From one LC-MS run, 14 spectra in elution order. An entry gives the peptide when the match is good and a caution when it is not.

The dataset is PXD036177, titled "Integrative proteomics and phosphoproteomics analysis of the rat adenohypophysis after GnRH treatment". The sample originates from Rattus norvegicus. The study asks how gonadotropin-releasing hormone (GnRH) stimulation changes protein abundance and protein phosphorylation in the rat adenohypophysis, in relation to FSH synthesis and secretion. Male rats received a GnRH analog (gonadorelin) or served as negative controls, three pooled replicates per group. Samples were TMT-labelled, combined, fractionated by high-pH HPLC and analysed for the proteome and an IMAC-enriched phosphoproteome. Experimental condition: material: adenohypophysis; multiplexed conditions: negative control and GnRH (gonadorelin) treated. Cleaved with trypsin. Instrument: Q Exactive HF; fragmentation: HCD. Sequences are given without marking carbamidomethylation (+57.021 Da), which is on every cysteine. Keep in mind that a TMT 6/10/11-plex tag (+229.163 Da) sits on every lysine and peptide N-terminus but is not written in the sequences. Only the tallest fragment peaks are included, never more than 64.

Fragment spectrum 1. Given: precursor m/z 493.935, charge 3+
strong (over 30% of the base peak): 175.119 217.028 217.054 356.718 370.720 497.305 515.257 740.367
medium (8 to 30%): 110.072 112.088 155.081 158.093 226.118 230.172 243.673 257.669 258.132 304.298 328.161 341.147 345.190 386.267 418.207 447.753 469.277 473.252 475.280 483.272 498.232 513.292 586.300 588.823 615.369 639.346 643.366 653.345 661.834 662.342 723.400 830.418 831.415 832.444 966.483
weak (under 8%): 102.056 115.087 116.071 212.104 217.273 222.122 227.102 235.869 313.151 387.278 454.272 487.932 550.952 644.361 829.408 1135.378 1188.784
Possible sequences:
- RQPEPGAPGGER: confident
Modifications: only the fixed ones; Formula: C59[13C]4H103N20[15N]O20
Peak assignments: 740.367 y8 | 175.119 y1 | 370.720 b4++ | 515.257 y5 | 497.305 b2-NH3 | 483.272 b7++ | 258.132 y5++ | 653.345 b11++ | 158.093 y1-NH3 | 155.081 internal PG | 418.207 y4 | 112.088 imm. R-NH3 | 257.669 b2++ | 723.400 b4-NH3 | 226.118 internal QP | 447.753 b6++ | 588.823 b10++ | 230.172 tag ion | 386.267 b1 | 966.483 y10 | 586.300 y6 | 498.232 y5-NH3 | 341.147 internal PGGE | 487.932 prec-H2O+++ | 212.104 internal PGG | 102.056 imm. E | 313.151 y7-H2O++ | 227.102 internal PE

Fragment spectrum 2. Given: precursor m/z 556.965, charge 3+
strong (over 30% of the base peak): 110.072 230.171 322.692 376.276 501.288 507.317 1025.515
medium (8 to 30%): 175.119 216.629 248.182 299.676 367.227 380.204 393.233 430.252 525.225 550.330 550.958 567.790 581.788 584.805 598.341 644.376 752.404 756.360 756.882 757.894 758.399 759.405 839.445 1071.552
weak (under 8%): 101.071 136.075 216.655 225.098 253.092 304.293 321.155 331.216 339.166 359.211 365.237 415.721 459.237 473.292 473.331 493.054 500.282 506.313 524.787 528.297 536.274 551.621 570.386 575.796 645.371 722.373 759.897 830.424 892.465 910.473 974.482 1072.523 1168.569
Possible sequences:
- EAAPPGSADHMK: confident
Modifications: only the fixed ones; Formula: C66[13C]8H119N17[15N]2O22S
Peak assignments: 501.288 b3 | 110.072 imm. H | 507.317 y2 | 376.276 y1 | 322.692 y3++ | 230.171 tag ion | 1025.515 b9 | 584.805 y9++ | 759.405 y4 | 644.376 y3 | 430.252 b2 | 550.958 prec-H2O+++ | 581.788 b10++ | 380.204 y4++ | 1071.552 y8 | 839.445 b7 | 598.341 b4 | 752.404 b6 | 253.092 internal DH | 359.211 b1 | 415.721 y5++ | 974.482 y7 | 575.796 y9-H2O++ | 910.473 b8 | 536.274 y8++ | 473.292 a3 | 459.237 y6++ | 830.424 y5 | 225.098 internal DH-CO | 892.465 b8-H2O | 331.216 a1 | 339.166 internal PPGS

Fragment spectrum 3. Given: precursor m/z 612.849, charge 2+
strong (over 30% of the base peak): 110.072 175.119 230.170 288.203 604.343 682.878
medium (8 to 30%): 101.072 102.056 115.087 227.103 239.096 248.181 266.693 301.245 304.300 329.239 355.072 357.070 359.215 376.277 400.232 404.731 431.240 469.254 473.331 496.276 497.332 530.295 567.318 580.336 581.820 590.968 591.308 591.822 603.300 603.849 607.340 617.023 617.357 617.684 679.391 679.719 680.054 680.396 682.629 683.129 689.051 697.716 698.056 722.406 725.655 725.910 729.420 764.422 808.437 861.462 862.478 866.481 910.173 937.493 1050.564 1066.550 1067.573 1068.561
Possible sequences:
- EHALQELR: confident
Modifications: only the fixed ones; Formula: C50[13C]4H90N15[15N]O16
Peak assignments: 230.170 tag ion | 175.119 y1 | 110.072 imm. H | 288.203 y2 | 604.343 prec-NH3++ | 101.072 imm. Q | 937.493 b6 | 359.215 b1 | 603.849 prec-H2O++ | 496.276 b2 | 866.481 y7 | 680.396 b4 | 808.437 b5 | 729.420 y6 | 469.254 b6++ | 567.318 b3 | 1050.564 b7 | 102.056 imm. E | 404.731 b5++

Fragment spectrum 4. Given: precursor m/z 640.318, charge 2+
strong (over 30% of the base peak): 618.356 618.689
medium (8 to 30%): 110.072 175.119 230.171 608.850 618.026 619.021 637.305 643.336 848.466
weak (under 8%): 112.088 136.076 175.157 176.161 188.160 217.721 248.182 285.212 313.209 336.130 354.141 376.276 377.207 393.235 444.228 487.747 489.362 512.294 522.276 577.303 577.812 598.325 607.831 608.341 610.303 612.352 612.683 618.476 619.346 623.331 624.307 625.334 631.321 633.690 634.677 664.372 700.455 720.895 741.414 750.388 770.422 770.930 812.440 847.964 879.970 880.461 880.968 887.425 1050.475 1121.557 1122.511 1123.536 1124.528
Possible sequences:
- YEDIHSMR: fairly confident
Modifications: only the fixed ones; Formula: C52[13C]4H87N14[15N]O17S
Peak assignments: 230.171 tag ion | 175.119 y1 | 110.072 imm. H | 637.305 b3 | 643.336 y5 | 750.388 b4 | 444.228 b5++ | 631.321 prec-H2O++ | 112.088 imm. R-NH3 | 522.276 b2 | 393.235 b1 | 487.747 b6++ | 136.076 imm. Y

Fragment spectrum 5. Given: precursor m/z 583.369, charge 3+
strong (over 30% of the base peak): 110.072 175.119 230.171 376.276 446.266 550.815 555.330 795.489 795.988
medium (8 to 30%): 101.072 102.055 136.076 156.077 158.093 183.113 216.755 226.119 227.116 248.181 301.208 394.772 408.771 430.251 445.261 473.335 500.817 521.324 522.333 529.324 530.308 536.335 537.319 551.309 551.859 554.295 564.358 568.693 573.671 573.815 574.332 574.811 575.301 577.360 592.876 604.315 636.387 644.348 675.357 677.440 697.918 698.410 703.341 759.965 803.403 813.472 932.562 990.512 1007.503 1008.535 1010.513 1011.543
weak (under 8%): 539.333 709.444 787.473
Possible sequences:
- TQKPSALSTK: confident
Modifications: only the fixed ones; Formula: C69[13C]12H141N16[15N]3O22
Peak assignments: 230.171 tag ion | 376.276 y1 | 932.562 y7 | 408.771 b3++ | 577.360 prec-H2O+++ | 564.358 y3 | 101.072 imm. Q | 536.335 b6++ | 592.876 b7++ | 677.440 y4 | 636.387 b8++ | 500.817 b5++ | 709.444 y9++

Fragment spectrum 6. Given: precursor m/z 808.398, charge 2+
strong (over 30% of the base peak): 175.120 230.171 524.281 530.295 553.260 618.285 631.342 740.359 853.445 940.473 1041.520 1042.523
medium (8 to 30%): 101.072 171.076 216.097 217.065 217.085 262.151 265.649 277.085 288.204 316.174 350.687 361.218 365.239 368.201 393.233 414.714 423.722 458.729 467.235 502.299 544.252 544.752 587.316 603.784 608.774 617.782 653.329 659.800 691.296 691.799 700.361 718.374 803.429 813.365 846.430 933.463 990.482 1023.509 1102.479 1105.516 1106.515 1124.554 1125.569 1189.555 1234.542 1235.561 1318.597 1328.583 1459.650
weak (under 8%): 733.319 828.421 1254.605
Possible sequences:
- YMSSDTTSPELR: fairly confident
Modifications: only the fixed ones; Formula: C65[13C]4H111N16[15N]O25S
Peak assignments: 524.281 b2 | 175.120 y1 | 230.171 tag ion | 393.233 b1 | 288.204 y2 | 803.429 y7 | 813.365 b5 | 365.239 a1 | 1328.583 b10 | 1102.479 b8

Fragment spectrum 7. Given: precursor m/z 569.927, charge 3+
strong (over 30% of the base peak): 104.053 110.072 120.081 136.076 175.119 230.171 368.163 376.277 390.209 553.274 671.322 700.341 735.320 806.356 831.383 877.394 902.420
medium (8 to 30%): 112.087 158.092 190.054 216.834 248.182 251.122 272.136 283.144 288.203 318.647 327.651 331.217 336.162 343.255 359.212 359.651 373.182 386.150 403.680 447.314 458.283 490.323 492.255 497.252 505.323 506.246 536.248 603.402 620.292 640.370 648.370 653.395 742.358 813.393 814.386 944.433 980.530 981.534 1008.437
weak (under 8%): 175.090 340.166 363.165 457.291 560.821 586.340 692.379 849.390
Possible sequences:
- EM(ox)NDAAMFYTNR: confident
Modifications: oxidation on M2; Formula: C69[13C]4H111N18[15N]O24S2
Peak assignments: 700.341 y5 | 553.274 y4 | 120.081 imm. F | 230.171 tag ion | 877.394 b6 | 735.320 b4 | 104.053 imm. M | 175.119 y1 | 831.383 y6 | 806.356 b5 | 390.209 y3 | 902.420 y7 | 136.076 imm. Y | 671.322 b4-CH4SO | 813.393 b6-CH4SO | 359.212 b1 | 506.246 b2 | 1008.437 b7 | 742.358 b5-CH4SO | 620.292 b3 | 272.136 y2-NH3 | 373.182 y3-NH3 | 158.092 y1-NH3 | 536.248 y4-NH3 | 944.433 b7-CH4SO | 331.217 a1 | 112.087 imm. R-NH3

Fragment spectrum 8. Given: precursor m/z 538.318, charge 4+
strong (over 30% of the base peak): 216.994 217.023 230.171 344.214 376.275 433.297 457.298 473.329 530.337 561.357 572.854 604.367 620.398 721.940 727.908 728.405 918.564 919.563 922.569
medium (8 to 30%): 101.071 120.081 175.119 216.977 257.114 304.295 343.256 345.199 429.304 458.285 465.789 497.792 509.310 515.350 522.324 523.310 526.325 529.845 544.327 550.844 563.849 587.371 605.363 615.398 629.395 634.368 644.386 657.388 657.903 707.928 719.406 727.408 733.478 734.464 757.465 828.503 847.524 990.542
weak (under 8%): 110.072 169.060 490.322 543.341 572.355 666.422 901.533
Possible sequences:
- LDKDLTIGQM(ox)QGK: confident
Modifications: oxidation on M10; Formula: C85[13C]12H167N20[15N]3O28S
Peak assignments: 230.171 tag ion | 433.297 y2 | 572.854 b6++ | 561.357 y3 | 376.275 y1 | 620.398 b7-H2O++ | 721.940 b9++ | 563.849 b6-H2O++ | 629.395 b7++ | 544.327 y3-NH3 | 657.903 b8++ | 465.789 b4++ | 522.324 b5++ | 458.285 b2 | 101.071 imm. Q | 343.256 b1

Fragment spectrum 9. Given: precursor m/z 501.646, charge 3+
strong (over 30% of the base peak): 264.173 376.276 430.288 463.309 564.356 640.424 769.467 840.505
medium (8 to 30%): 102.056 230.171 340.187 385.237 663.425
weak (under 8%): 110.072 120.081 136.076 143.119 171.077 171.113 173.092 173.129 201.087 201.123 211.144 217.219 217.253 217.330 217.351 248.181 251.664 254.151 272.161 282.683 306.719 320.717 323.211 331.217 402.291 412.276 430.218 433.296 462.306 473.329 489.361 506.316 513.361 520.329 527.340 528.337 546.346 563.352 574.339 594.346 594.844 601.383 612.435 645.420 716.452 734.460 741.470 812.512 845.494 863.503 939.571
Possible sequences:
- TVPIEAVTSK: confident
Modifications: only the fixed ones; Formula: C62[13C]8H121N13[15N]2O20
Peak assignments: 564.356 y3 | 430.288 b2 | 463.309 y2 | 769.467 b5 | 640.424 b4 | 376.276 y1 | 840.505 b6 | 102.056 imm. E | 230.171 tag ion | 663.425 y4 | 340.187 internal PIE | 734.460 y5 | 143.119 internal AV-CO | 201.123 internal VT | 402.291 a2 | 331.217 b1 | 201.087 internal EA | 171.113 internal AV | 546.346 y3-H2O | 741.470 a5 | 812.512 a6 | 173.129 internal VT-CO | 412.276 b2-H2O | 863.503 y6 | 527.340 b3 | 716.452 y5-H2O | 282.683 y3++ | 211.144 internal PI | 173.092 internal EA-CO | 939.571 b7 | 845.494 y6-H2O | 254.151 internal AVT-H2O | 645.420 y4-H2O | 323.211 y4-H2O++ | 272.161 internal AVT

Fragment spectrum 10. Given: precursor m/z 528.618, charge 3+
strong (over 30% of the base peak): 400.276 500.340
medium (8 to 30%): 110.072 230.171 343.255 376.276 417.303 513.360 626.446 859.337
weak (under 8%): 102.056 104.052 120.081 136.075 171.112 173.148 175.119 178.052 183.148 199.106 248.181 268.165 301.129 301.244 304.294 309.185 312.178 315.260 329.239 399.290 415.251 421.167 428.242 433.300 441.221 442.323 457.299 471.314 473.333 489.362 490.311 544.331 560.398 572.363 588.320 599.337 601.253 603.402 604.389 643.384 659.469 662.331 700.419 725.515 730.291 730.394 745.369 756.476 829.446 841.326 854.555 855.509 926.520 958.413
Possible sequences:
- VLALVEECEHR: confident
Modifications: only the fixed ones; Formula: C65[13C]4H115N18[15N]O21S
Peak assignments: 513.360 b3 | 626.446 b4 | 230.171 tag ion | 859.337 y6 | 110.072 imm. H | 175.119 y1 | 312.178 y2 | 442.323 b2 | 601.253 y4 | 725.515 b5 | 102.056 imm. E | 730.291 y5 | 958.413 y7 | 329.239 b1 | 841.326 y6-H2O | 421.167 y6-H2O++ | 441.221 y3 | 854.555 b6 | 301.244 a1 | 301.129 y4++

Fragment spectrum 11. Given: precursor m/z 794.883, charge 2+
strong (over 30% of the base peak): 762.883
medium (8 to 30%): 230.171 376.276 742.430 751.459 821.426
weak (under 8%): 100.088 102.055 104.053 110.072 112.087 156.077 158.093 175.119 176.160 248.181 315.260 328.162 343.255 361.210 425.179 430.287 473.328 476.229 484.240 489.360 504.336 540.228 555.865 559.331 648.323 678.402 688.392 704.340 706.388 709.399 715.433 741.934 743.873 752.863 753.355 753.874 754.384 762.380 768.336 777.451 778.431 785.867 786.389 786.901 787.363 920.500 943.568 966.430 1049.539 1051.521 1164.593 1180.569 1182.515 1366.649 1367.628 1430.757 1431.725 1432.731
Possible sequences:
- LSEFDVEMSM(ox)R: leaning
- LSEFDVEM(ox)SMR: doubtful
The doubt is over which residue is modified.
Peak assignments under the best match: 762.883 prec-CH4SO++ | 230.171 tag ion | 821.426 b5 | 704.340 y6-CH4SO | 343.255 b1 | 175.119 y1 | 1049.539 b7 | 1182.515 y10-CH4SO | 476.229 y4-CH4SO | 920.500 b6 | 559.331 b3 | 315.260 a1 | 768.336 y6 | 430.287 b2 | 1180.569 b8 | 104.053 imm. M | 158.093 y1-NH3 | 966.430 y8-CH4SO | 112.087 imm. R-NH3 | 102.055 imm. E | 540.228 y4 | 688.392 b4-H2O

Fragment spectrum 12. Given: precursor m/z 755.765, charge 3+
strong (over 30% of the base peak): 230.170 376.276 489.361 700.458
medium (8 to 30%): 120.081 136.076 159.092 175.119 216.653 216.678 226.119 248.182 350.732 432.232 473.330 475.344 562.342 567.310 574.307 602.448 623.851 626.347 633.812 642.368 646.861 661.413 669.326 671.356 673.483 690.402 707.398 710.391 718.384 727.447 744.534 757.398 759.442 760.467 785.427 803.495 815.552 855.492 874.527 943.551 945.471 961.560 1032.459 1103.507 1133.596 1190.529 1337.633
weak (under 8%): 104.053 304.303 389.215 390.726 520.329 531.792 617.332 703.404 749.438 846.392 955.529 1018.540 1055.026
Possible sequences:
- LIDSTSTM(ox)DGAIAAALLK: fairly confident
Modifications: oxidation on M8; Formula: C93[13C]8H175N21[15N]2O32S
Peak assignments: 376.276 y1 | 489.361 y2 | 230.170 tag ion | 602.448 y3 | 815.552 y6 | 673.483 y4 | 1337.633 b11 | 759.442 b5 | 520.329 y9-NH3++ | 104.053 imm. M

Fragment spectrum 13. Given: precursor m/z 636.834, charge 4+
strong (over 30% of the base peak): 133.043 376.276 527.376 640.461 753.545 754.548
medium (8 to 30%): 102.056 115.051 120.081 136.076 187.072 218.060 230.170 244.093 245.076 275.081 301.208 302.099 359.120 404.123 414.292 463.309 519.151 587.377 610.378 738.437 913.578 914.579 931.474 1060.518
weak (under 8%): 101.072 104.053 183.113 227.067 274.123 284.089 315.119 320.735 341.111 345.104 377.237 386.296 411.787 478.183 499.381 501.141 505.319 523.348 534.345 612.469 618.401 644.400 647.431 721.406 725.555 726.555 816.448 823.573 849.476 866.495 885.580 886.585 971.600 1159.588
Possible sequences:
- FPLGGDDEVMSSTLQQFSK: confident
Modifications: only the fixed ones; Formula: C107[13C]8H180N24[15N]2O36S
Peak assignments: 376.276 y1 | 463.309 y2 | 610.378 y3 | 120.081 imm. F | 102.056 imm. E | 1060.518 b8 | 587.377 b3 | 230.170 tag ion | 931.474 b7 | 738.437 y4 | 377.237 b1 | 866.495 y5 | 816.448 b6 | 104.053 imm. M | 644.400 b4 | 1159.588 b9 | 345.104 internal GGDD | 849.476 y5-NH3 | 721.406 y4-NH3 | 101.072 imm. Q

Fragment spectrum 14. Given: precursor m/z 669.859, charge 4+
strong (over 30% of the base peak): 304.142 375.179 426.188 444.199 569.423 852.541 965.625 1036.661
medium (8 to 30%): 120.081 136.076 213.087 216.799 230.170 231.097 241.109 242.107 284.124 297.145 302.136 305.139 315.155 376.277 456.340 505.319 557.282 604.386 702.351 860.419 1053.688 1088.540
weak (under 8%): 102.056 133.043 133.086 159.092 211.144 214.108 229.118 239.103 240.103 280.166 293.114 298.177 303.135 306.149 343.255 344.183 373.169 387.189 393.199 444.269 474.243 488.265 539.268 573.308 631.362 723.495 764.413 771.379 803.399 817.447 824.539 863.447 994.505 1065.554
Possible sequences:
- EDVETGLDPLSLLATECVEK: fairly confident
Modifications: only the fixed ones; Formula: C110[13C]8H196N24[15N]2O41S
Peak assignments: 505.319 y2 | 376.277 y1 | 1088.540 b8 | 860.419 b6 | 702.351 b4 | 604.386 y3 | 230.170 tag ion | 764.413 y4 | 573.308 b3 | 102.056 imm. E | 133.043 imm. C(cam) | 474.243 b2 | 994.505 y6 | 1065.554 y7 | 803.399 b5